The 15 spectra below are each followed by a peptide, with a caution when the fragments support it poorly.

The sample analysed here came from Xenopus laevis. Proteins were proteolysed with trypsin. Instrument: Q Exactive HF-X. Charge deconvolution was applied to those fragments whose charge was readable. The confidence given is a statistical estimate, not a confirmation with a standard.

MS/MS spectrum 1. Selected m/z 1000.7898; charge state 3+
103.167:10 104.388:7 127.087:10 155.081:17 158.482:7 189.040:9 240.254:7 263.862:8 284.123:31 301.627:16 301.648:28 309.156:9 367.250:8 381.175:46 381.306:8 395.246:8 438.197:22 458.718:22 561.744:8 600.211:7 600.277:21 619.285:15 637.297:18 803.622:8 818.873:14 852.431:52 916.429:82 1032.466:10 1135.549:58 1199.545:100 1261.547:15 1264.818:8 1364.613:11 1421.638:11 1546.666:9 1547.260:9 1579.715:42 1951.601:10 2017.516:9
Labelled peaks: no assignments
Assignment: none found

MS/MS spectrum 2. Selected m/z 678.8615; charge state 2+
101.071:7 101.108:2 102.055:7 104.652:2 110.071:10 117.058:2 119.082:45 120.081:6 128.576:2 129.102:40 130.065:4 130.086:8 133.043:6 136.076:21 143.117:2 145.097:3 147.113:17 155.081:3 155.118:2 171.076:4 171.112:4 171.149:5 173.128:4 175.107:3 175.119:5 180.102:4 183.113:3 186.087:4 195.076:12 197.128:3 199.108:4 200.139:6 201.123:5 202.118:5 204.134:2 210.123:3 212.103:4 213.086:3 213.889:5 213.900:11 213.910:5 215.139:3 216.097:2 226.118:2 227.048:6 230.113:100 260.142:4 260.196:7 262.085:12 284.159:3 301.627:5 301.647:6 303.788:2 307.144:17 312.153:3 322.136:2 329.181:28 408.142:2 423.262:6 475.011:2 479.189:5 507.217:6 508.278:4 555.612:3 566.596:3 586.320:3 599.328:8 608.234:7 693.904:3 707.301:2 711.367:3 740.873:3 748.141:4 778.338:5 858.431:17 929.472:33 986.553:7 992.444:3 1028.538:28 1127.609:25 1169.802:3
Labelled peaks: no assignments
Assignment: no confident match

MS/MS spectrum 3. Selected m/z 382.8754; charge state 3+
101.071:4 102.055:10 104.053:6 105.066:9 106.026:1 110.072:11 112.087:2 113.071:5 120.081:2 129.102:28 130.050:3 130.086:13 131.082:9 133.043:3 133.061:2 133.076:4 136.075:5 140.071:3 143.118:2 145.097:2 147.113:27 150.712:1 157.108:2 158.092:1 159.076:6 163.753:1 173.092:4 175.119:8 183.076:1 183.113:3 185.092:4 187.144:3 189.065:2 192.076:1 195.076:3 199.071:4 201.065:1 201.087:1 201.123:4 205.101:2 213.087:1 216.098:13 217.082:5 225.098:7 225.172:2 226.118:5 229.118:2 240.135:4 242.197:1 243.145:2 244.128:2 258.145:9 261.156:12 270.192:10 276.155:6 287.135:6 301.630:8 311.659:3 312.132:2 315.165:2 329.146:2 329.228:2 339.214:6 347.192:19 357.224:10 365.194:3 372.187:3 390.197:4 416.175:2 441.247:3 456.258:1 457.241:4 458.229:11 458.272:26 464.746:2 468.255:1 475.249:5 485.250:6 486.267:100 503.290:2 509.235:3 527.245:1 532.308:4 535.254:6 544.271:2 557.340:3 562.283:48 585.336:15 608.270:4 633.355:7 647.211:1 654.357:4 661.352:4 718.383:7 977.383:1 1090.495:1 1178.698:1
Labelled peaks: 147.113: y1 | 276.155: y2 | 347.192: y3 | 475.249: y4 | 562.283: y5 | 661.352: y6 | 270.192: b2 | 357.224: b3 | 486.267: b4 | 585.336: b5 | 129.102: y1-H2O | 130.086: y1-NH3 | 258.145: y2-H2O | 457.241: y4-H2O | 458.229: y4-NH3 | 544.271: y5-H2O | 339.214: b3-H2O | 468.255: b4-H2O | 654.357: b6-H2O | 242.197: a2 | 329.228: a3 | 458.272: a4 | 557.340: a5 | 173.092: internal AE-CO | 183.076: internal AE-H2O | 183.113: internal LS-H2O | 199.071: internal SE-H2O | 201.087: internal AE | 201.123: internal LS | 216.098: internal SQ | 217.082: internal SE | 229.118: internal EV | 287.135: internal SQA | 315.165: internal VSQ | 329.146: internal QAE | 416.175: internal SQAE | 101.071: imm Q | 102.055: imm E | 112.087: imm R-NH3
Assignment: RLSEVSQAEK
Confidence: secure, 99%
Molecular formula: C47H83N15O18 | Calculated mass: 1145.6041 Da | Precursor error: +0.3 ppm

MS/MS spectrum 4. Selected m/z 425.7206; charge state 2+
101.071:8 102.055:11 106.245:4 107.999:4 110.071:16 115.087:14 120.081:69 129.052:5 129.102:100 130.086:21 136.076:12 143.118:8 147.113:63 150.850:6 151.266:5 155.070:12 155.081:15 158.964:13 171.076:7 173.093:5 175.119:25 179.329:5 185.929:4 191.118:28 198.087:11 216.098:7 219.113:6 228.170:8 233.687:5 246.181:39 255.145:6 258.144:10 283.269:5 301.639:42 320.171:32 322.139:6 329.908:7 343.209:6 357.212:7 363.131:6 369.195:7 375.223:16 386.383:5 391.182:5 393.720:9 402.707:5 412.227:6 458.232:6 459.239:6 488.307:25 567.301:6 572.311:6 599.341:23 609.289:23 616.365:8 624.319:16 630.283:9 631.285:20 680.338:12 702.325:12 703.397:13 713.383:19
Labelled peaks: no assignments
Assignment: none found

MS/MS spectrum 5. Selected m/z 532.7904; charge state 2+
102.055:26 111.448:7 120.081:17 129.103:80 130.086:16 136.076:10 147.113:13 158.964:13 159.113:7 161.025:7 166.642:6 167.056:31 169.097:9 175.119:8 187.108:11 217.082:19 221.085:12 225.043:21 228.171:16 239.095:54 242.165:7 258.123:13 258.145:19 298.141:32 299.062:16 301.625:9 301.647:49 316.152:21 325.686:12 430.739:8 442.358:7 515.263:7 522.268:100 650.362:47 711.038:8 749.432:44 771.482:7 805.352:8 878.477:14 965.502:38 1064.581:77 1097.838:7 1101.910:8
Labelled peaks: 175.119: y1 | 522.268: y4 | 650.362: y5 | 325.686: y5²⁺ | 749.432: y6 | 878.477: y7 | 965.502: y8 | 187.108: b2 | 316.152: b3 | 430.739: y7-H2O²⁺ | 169.097: b2-H2O | 298.141: b3-H2O | 159.113: a2 | 1064.581: parent | 102.055: imm E | 136.076: imm Y
Assignment: VSEVKPSYR
Confidence: probable, 95%
Molecular formula: C47H77N13O15 | Calculated mass: 1063.5662 Da | Precursor error: +0.0 ppm

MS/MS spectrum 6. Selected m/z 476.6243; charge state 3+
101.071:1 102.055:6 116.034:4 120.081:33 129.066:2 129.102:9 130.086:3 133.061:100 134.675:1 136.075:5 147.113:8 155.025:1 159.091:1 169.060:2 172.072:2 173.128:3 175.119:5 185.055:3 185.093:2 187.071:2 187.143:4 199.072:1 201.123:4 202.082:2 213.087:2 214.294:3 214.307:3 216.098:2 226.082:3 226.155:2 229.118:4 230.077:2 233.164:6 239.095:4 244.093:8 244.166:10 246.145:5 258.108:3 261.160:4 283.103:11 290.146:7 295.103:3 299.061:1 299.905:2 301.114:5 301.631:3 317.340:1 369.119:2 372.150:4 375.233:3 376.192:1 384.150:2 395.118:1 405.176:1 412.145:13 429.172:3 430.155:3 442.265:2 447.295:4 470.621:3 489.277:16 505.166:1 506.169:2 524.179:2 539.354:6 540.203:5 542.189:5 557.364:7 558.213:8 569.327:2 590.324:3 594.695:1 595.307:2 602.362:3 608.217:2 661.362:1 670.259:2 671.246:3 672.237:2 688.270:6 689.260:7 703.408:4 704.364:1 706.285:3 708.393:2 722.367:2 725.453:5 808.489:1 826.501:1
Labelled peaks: no assignments
Assignment: unassigned

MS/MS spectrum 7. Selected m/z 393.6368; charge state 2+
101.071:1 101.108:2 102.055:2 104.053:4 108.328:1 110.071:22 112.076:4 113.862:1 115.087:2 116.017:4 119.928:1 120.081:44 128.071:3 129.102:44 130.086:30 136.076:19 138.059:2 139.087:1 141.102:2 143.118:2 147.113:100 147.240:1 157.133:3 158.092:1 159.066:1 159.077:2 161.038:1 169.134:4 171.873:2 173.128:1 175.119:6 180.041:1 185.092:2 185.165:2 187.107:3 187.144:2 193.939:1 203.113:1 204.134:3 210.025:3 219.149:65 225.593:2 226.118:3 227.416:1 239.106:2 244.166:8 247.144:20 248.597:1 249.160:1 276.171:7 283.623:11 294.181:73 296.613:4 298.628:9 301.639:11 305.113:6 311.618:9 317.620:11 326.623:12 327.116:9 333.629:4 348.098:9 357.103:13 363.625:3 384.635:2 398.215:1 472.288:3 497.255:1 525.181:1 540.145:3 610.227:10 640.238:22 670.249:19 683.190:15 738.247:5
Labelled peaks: no assignments
Assignment: no peptide assigned

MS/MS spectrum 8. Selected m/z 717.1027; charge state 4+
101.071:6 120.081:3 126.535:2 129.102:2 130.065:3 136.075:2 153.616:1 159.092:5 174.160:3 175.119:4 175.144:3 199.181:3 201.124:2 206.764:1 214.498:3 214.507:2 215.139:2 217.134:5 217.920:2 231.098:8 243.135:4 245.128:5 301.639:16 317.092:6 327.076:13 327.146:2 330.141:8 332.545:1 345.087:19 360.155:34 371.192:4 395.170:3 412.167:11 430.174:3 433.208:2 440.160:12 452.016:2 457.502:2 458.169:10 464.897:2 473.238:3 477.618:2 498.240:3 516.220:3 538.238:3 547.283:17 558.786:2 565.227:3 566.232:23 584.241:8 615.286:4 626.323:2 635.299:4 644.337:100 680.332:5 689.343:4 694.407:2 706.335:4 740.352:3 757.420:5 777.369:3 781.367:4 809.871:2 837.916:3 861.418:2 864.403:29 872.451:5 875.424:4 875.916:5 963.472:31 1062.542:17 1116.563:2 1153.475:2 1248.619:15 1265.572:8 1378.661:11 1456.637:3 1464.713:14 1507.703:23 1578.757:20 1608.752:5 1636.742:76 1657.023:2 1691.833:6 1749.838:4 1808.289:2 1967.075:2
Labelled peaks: 175.119: y1 | 547.283: y5 | 644.337: y6 | 757.420: y7 | 872.451: y8 | 1116.563: y10 | 558.786: y10²⁺ | 243.135: b2 | 371.192: b3 | 1265.572: b10 | 1378.661: b11 | 1507.703: b12 | 1636.742: b13 | 1749.838: b14 | 875.424: b14²⁺ | 473.238: y4-NH3 | 626.323: y6-H2O | 809.871: b13-H2O²⁺ | 215.139: a2 | 1608.752: a13 | 360.155: internal PFD | 101.071: imm Q | 120.081: imm F
Assignment: LEQIFMHHNDLEEIPFDLPGSVER
Confidence: secure, 99%
Molecular formula: C128H193N33O40S | Calculated mass: 2864.3803 Da | Precursor error: +0.5 ppm

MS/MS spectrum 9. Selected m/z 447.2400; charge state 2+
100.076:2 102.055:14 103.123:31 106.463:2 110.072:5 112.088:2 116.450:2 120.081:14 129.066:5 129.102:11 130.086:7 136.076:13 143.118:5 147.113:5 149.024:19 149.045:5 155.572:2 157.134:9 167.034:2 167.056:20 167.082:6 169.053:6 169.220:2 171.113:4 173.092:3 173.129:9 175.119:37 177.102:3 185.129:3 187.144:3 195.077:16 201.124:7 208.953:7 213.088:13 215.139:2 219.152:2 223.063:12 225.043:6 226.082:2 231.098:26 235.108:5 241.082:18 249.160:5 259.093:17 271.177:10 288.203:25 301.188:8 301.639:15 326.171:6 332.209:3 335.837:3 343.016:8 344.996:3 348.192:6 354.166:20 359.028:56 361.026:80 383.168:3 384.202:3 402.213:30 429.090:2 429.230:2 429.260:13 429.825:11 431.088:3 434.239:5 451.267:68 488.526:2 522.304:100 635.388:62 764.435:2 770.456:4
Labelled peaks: 175.119: y1 | 288.203: y2 | 451.267: y3 | 522.304: y4 | 635.388: y5 | 764.435: y6 | 259.093: b2 | 271.177: y2-NH3 | 434.239: y3-NH3 | 241.082: b2-H2O | 354.166: b3-H2O | 102.055: a1 | 231.098: a2 | 157.134: internal LA-CO | 185.129: internal LA | 235.108: internal AY | 348.192: internal LAY | 112.088: imm R-NH3 | 136.076: imm Y
Assignment: EELAYLR
Confidence: probable, 95%
Molecular formula: C40H64N10O13 | Calculated mass: 892.4654 Da | Precursor error: +0.0 ppm

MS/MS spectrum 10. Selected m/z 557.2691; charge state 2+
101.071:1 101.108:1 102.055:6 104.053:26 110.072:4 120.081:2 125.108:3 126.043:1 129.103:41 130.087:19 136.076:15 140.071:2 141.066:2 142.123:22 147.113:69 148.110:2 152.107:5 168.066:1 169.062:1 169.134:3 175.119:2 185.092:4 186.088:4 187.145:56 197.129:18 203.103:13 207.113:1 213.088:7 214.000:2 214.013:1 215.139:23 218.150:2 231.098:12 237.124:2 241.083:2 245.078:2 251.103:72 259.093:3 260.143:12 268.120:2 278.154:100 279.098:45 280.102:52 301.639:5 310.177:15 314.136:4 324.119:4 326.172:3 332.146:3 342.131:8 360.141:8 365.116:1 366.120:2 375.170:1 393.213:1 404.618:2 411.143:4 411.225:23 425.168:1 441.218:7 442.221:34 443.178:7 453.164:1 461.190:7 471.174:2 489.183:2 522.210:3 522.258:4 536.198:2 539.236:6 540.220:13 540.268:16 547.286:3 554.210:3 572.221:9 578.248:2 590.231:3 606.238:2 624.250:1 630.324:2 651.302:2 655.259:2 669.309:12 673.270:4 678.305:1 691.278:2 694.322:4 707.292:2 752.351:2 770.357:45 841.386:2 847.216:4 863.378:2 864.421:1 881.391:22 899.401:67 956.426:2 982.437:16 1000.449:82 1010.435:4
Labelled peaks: 147.113: y1 | 310.177: y2 | 411.225: y3 | 540.268: y4 | 669.309: y5 | 770.357: y6 | 899.401: y7 | 1000.449: y8 | 215.139: b2 | 129.103: y1-H2O | 130.087: y1-NH3 | 393.213: y3-H2O | 522.258: y4-H2O | 651.302: y5-H2O | 752.351: y6-H2O | 881.391: y7-H2O | 982.437: y8-H2O | 197.129: b2-H2O | 326.172: b3-H2O | 187.145: a2 | 203.103: internal TE-CO | 213.088: internal TE-H2O | 231.098: internal TE | 241.083: internal EE-H2O | 259.093: internal EE | 314.136: internal TET-H2O | 332.146: internal TET | 342.131: internal ETE-H2O | 360.141: internal ETE | 461.190: internal TETE | 489.183: internal ETEE | 101.108: imm K | 102.055: imm E | 136.076: imm Y
Assignment: ITETEETYK
Confidence: secure, 99%
Molecular formula: C48H76N10O20 | Calculated mass: 1112.5237 Da | Precursor error: -0.1 ppm

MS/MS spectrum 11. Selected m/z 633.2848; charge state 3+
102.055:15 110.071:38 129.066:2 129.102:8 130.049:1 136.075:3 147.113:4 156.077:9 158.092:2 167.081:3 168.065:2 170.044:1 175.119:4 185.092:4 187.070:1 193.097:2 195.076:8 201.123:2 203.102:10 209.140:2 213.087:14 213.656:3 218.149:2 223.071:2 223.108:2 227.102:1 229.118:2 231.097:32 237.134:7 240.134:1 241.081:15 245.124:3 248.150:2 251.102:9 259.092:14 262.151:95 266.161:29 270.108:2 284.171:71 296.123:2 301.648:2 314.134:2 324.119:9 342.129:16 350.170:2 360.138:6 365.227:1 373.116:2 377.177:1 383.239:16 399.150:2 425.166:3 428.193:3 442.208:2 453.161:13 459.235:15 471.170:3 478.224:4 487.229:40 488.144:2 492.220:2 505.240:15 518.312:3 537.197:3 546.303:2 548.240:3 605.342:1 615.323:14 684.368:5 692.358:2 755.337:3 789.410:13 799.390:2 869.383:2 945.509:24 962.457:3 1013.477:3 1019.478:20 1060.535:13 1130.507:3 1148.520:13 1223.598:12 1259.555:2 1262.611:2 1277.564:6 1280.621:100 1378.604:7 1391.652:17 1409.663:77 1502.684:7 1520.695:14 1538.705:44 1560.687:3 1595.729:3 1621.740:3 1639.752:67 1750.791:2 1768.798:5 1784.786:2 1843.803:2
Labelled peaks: 175.119: y1 | 377.177: y3 | 478.224: y4 | 1130.507: y10 | 1639.752: y15 | 1768.798: y16 | 259.092: b2 | 158.092: y1-NH3 | 1621.740: y15-H2O | 1750.791: y16-H2O | 241.081: b2-H2O | 425.166: b4-H2O | 102.055: a1 | 231.097: a2 | 110.071: imm H
Assignment: EESPLDPGESHELTSDR
Confidence: outside chance, 30%

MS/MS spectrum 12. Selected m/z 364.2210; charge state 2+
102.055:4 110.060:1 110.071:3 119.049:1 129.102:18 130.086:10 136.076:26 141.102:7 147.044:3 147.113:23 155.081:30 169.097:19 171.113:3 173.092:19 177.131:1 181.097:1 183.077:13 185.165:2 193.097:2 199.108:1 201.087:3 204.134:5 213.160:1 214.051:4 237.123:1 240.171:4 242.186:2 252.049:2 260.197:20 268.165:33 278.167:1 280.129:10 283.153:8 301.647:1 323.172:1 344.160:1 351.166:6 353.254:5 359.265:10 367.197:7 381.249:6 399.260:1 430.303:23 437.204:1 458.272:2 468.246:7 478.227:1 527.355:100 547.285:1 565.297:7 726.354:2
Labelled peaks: 147.113: y1 | 260.197: y2 | 359.265: y3 | 430.303: y4 | 527.355: y5 | 201.087: b2 | 468.246: b5 | 129.102: y1-H2O | 130.086: y1-NH3 | 242.186: y2-H2O | 183.077: b2-H2O | 280.129: b3-H2O | 351.166: b4-H2O | 102.055: a1 | 173.092: a2 | 141.102: internal AP-CO | 169.097: internal AP | 171.113: internal AV | 185.165: internal VI-CO | 213.160: internal VI | 268.165: internal PAV | 381.249: internal PAVI
Assignment: EAPAVIK
Confidence: probable, 85%
Molecular formula: C33H58N8O10 | Calculated mass: 726.4276 Da | Precursor error: -0.2 ppm

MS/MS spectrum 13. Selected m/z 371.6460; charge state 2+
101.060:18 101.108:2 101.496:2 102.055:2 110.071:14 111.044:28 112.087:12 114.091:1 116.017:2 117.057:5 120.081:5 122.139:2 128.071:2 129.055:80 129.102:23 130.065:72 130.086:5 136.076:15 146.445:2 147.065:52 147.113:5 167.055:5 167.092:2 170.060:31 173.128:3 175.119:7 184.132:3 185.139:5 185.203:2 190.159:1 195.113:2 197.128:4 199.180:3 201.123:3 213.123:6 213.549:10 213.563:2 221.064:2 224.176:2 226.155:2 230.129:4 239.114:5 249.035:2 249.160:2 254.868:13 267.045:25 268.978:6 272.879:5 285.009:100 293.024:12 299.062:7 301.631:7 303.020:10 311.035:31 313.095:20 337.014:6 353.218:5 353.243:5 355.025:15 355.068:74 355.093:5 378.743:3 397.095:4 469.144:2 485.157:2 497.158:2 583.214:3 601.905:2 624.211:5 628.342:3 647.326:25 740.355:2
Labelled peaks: no assignments
Assignment: unknown

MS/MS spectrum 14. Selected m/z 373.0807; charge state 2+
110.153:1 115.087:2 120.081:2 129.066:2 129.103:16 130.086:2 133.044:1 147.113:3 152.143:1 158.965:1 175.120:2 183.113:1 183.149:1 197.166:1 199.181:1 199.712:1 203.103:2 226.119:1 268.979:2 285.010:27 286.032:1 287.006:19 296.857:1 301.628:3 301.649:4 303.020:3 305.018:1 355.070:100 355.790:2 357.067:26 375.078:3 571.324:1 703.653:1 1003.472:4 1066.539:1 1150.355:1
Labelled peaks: no assignments
Assignment: unidentified

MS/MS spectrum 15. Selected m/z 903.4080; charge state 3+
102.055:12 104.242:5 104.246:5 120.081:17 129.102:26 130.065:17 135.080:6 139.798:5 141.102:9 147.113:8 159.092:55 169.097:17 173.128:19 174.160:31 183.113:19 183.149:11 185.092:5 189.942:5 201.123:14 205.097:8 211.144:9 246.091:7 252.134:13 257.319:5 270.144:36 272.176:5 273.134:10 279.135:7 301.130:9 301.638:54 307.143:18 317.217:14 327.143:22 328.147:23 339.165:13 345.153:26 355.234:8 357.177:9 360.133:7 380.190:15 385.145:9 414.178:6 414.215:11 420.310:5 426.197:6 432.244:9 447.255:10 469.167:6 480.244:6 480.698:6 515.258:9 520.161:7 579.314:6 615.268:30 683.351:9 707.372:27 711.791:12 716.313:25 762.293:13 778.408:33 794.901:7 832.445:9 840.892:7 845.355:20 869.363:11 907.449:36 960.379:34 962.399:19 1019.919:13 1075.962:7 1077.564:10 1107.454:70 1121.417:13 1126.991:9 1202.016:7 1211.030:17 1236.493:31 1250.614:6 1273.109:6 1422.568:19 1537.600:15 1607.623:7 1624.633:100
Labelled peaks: 147.113: y1 | 317.217: y3 | 432.244: y4 | 579.314: y5 | 707.372: y7 | 778.408: y8 | 907.449: y9 | 1077.564: y11 | 246.091: b2 | 360.133: b3 | 520.161: b4 | 762.293: b6 | 1121.417: b10 | 129.102: y1-H2O | 102.055: imm E | 120.081: imm F
Assignment: NMNC(+57.02)IEMGGNPLENGGIEAGAFDGLK
Confidence: secure, 99%
Molecular formula: C112H178N32O40S3 | Calculated mass: 2707.2040 Da | Precursor error: -0.7 ppm